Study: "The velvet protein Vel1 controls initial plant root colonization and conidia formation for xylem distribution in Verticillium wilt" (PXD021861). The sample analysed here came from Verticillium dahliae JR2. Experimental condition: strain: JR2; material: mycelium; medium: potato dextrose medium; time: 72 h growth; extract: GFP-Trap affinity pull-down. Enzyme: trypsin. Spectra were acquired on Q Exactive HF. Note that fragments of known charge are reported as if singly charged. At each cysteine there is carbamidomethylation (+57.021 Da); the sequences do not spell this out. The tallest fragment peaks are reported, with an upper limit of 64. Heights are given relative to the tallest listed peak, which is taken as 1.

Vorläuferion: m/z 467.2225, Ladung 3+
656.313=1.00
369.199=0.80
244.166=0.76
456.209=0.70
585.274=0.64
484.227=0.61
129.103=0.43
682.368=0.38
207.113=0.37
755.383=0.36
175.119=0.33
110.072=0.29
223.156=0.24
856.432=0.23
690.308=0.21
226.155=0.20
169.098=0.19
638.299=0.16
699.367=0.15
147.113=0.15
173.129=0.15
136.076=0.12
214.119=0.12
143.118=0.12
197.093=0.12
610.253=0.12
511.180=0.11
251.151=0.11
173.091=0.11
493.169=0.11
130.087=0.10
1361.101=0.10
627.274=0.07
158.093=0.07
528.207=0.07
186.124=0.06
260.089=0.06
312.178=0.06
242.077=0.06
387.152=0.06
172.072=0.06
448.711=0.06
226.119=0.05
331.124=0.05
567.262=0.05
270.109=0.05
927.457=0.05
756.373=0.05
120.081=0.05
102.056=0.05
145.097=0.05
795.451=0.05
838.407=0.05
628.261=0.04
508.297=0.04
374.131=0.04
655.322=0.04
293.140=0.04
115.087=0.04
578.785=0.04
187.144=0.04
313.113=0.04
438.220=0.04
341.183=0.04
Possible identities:
#1 VNGSDATVATN[+0.9840]GHR - almost certain, 99%
PTMs: deamidation on N11
Elemental formula: C55H90N20O23
Theoretical neutral mass: 1398.6488 Da
Precursor error: -2.2 ppm
Explained intensity: 49%
Bond coverage: 10 of 13
Organism: Verticillium dahliae
Measured neutral mass: 1398.646 Da
Stretches of unproven order: V1-N2, G3-D5
Peak annotations: 110.072 = imm H, 145.097 = int. AT-28, 158.093 = y1-17, 172.072 = int. NG, 173.091 = int. AT, 175.119 = y1, 186.124 = a2, 197.093 = b2-17, 214.119 = b2, 242.077 = int. GSD-18, 260.089 = int. GSD, 293.140 = y5^2, 312.178 = y2, 331.124 = int. GSDA, 369.199 = y3, 374.131 = int. NGSD, 484.227 = y4, 567.262 = y5-18, 585.274 = y5, 627.274 = b7-18, 628.261 = b7-17, 638.299 = y6-18, 656.313 = y6, 755.383 = y7, 856.432 = y8, 927.457 = y9